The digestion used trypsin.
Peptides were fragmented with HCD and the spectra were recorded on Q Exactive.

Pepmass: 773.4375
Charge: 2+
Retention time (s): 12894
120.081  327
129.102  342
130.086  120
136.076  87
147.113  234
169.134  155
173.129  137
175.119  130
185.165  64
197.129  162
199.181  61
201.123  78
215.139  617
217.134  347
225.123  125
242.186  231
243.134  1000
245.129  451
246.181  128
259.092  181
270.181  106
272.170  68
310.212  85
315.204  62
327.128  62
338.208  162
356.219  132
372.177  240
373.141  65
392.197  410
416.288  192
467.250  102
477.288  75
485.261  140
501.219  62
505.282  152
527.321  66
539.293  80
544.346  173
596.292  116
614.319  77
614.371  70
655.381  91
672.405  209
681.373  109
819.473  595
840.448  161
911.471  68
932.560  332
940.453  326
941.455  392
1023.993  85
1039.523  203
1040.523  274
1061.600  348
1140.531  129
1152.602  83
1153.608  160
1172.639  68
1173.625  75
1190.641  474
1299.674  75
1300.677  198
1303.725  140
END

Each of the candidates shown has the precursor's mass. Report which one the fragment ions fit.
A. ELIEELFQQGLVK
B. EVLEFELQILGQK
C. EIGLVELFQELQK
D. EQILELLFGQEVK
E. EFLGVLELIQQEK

The answer is A. Looking at matched b and y ions, we get 14 for A, 1 for B, 3 for C, 3 for D and 1 for E.

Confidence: 0.90
Peak labels: y1 147.113, y2 246.181, y4 416.288, y5 544.346, y6 672.405, y7 819.473, y8 932.560, y9 1061.600, y10 1190.641, y11 1303.725, b2 243.134, b3 356.219, b4 485.261, b11 1300.677, y1-H2O 129.102, y1-NH3 130.086, y5-NH3 527.321, y6-NH3 655.381, y10-H2O 1172.639, y10-NH3 1173.625, b2-H2O 225.123, b3-H2O 338.208, b4-H2O 467.250, b5-H2O 596.292, a2 215.139, internal-EE 259.092, internal-GLV 270.181, internal-IEE 372.177, F immonium 120.081